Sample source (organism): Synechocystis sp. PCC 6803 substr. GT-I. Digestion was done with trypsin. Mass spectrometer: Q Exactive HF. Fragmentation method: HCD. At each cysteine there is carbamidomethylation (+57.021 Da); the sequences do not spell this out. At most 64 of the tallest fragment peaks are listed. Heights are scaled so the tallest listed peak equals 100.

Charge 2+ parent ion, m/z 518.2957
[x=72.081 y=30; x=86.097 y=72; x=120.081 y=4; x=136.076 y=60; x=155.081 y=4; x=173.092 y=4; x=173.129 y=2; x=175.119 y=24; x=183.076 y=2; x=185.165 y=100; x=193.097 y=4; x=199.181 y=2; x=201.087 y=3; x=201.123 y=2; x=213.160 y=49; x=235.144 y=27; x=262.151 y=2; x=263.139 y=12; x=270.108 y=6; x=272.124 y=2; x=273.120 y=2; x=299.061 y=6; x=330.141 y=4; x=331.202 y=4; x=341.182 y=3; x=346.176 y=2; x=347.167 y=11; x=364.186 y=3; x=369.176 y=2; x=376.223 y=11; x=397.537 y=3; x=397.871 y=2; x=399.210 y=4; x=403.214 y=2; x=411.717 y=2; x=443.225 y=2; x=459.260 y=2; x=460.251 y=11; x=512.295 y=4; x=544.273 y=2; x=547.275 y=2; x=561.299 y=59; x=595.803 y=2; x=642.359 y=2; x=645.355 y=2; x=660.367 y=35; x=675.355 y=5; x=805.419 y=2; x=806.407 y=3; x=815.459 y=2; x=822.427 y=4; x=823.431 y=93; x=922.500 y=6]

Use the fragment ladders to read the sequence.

Precursor m/z 518.2957 at 2+ works out to 1034.577 Da neutral mass.

We read the y series from the C-terminus, starting from water plus a proton (19.018):
y1 175.119: +156.101 = R
y3 347.167: +172.048 = a gap that could be D + G
y4 460.251: +113.084 = L/I
y5 561.299: +101.048 = T
y6 660.367: +99.068 = V
y7 823.431: +163.064 = Y
y8 922.500: +99.069 = V
From the final y ion to the whole peptide (MH+): 113.08 = L/I

Reading the b ions from the N-terminus, with a proton (1.007) as the start:
b2 213.160: +212.153 = a gap that could be L/I + V
b3 376.223: +163.063 = Y

Putting the steps together: LVYVTL<172.048>R. This is not a full sequence. L is written for L/I.

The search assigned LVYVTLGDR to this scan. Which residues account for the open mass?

172.048 = GD (calculated 172.048)
Total: 1034.576 Da calculated, 1034.577 Da from the precursor.

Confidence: 99%
Annotation: imm(V) (72.081), imm(L/I) (86.097), imm(Y) (136.076), int VT-CO (173.129), y_1 (175.119), a_2 (185.165), int VT (201.123), b_2 (213.160), int VY-CO (235.144), int VY (263.139), y_2-NH3 (273.120), y_3-NH3 (330.141), int YVT-H2O (346.176), y_3 (347.167), int YVT (364.186), b_3 (376.223), y_7-H2O 2+ (403.214), y_4-NH3 (443.225), y_4 (460.251), y_5-NH3 (544.273), y_5 (561.299), y_6-H2O (642.359), y_6 (660.367), y_7-H2O (805.419), y_7-NH3 (806.407), y_7 (823.431), y_8 (922.500)